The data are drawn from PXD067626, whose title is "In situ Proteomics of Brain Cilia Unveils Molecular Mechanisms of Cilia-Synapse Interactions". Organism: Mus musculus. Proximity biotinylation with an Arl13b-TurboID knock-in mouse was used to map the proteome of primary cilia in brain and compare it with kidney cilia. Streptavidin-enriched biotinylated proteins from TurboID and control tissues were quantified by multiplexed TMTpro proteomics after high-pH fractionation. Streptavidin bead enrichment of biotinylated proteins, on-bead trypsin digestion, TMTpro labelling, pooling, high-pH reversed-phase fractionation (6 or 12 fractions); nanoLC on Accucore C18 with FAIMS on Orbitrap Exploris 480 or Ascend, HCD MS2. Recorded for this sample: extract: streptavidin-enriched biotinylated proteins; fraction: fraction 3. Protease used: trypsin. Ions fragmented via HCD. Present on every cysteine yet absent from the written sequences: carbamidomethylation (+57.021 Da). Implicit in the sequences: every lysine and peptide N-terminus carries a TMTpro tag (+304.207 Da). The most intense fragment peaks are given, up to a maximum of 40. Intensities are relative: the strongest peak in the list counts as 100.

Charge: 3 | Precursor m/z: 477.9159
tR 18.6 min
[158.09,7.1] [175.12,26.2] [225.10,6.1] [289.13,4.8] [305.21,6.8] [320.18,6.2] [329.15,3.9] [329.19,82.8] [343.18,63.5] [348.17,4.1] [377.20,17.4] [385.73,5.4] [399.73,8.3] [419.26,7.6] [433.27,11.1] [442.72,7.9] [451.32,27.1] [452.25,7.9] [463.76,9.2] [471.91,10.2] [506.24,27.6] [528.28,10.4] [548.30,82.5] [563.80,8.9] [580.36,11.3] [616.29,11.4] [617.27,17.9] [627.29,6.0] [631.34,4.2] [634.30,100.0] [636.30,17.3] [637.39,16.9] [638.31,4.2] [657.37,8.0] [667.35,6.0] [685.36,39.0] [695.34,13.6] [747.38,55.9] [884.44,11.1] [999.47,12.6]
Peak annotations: 175.12: y1 +R, 377.20: y3 +AM, 506.24: y4 +E, 634.30: y5 +Q, 747.38: y6 +I, 884.44: y7 +H, 442.72: y7++, 999.47: y8 +D, 433.27: b1 +Q, 548.30: b2 +D, 685.36: b3 +H, 343.18: b3++, 399.73: b4++ +I, 463.76: b5++ +Q, 528.28: b6++ +E, 563.80: b7++ +A, 158.09: y1-NH3, 289.13: y2-NH3, 616.29: y5-H2O, 617.27: y5-NH3, 667.35: b3-H2O, 657.37: a3, 471.91: precursor-H2O+++, 329.15: internal-QEA, 305.21: cleaved tag
Assignment: QDHIQEAMR (0.99)
Chemical formula: C53[13C]7H99N17[15N]2O19S | Theoretical neutral mass: 1430.7261 Da | Matched intensity: 72% | Cleavages seen: 8 of 8 | Organism: Mus musculus | Neutral mass: 1430.726 Da | Order not shown by the fragments: none